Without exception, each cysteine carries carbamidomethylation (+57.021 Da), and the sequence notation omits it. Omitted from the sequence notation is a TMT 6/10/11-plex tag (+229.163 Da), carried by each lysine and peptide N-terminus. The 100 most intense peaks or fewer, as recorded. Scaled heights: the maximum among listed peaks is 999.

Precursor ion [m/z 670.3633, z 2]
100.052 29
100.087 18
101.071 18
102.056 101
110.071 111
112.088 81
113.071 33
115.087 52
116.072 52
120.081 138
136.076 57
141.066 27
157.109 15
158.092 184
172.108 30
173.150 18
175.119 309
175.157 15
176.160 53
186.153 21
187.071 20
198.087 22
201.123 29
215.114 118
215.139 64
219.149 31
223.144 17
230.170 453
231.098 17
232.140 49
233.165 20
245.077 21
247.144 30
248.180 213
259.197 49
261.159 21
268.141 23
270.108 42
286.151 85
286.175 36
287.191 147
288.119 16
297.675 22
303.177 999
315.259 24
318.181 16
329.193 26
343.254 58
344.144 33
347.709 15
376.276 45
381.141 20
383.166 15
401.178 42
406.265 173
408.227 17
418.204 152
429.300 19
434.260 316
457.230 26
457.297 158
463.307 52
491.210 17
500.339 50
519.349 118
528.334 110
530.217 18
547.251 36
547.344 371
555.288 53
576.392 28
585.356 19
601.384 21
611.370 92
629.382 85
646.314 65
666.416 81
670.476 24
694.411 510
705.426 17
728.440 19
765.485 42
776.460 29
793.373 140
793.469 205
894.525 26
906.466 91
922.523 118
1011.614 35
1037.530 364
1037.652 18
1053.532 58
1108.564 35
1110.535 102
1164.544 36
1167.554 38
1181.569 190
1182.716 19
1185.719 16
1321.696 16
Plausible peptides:
1. GFIFVEDAGR [0.99]
Theoretical neutral mass: 1338.7135 Da
Intensity explained: 61%
Bond coverage: 9 of 9
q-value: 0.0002
Protein: Carbamate kinase 1 (arcC1, Q99UU0)
Position in protein: 144-153
Taxon: Staphylococcus aureus
Observed mass: 1338.712 Da
Fragment ions: 175.119 y1, 232.140 y2, 303.177 y3, 418.204 y4, 547.251 y5, 646.314 y6, 906.466 y8, 1053.532 y9, 287.191 b1, 434.260 b2, 547.344 b3, 694.411 b4, 922.523 b6, 157.109 y1-H2O, 158.092 y1-NH3, 215.114 y2-NH3, 286.151 y3-NH3, 401.178 y4-NH3, 530.217 y5-NH3, 259.197 a1, 406.265 a2, 519.349 a3, 666.416 a4, 894.525 a6, 187.071 internal DA, 219.149 internal FV-CO, 233.165 internal FI-CO, 245.077 internal ED, 247.144 internal FV, 261.159 internal FI, 344.144 internal VED, 408.227 internal FIF, 491.210 internal FVED, 102.056 immonium E, 112.088 immonium R-NH3, 120.081 immonium F, 230.170 cleaved tag

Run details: Sample source (organism): Staphylococcus aureus. Conditions of this sample: tmt mix: ticagrelor doses and temperatures (2D thermal proteome profiling). Digestion protease: trypsin. Recorded on Q Exactive.